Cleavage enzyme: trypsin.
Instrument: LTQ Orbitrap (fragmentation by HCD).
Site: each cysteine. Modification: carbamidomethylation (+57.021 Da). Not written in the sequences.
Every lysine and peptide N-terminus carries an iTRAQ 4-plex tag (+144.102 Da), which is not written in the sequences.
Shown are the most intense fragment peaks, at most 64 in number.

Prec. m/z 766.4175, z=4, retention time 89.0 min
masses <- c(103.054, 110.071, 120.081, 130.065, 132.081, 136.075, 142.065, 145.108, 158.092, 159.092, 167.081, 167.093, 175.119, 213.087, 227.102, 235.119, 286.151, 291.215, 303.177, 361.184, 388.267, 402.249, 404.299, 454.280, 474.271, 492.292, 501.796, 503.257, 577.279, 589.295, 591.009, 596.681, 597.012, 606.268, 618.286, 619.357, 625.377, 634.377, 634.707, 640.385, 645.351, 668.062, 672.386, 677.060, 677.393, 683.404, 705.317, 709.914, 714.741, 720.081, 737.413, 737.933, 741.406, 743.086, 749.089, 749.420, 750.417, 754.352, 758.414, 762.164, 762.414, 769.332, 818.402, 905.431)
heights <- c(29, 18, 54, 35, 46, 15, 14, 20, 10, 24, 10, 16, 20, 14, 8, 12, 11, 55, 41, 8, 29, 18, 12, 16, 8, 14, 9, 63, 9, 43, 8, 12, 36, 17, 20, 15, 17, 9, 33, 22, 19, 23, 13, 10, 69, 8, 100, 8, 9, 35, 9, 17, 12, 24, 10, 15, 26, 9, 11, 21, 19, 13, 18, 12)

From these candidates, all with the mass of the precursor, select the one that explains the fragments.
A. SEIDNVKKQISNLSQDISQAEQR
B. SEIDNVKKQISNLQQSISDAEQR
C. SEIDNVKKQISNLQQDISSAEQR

Answer: B

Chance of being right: 99%
Fragment ions:
145.108 → cleaved tag
158.092 → y1-17
175.119 → y1
286.151 → y2-17
303.177 → y2
361.184 → b2
474.271 → b3
492.292 → b9^3
503.257 → y4
589.295 → b4
597.012 → b12^3
618.286 → y5
634.707 → b13^3
677.393 → b14^3
705.317 → y6
720.081 → b15^3
737.933 → b9^2
749.089 → b16^3
749.420 → b16^3 isotope
762.164 → precursor-17^4
762.414 → precursor-17^4 isotope
818.402 → y7
905.431 → y8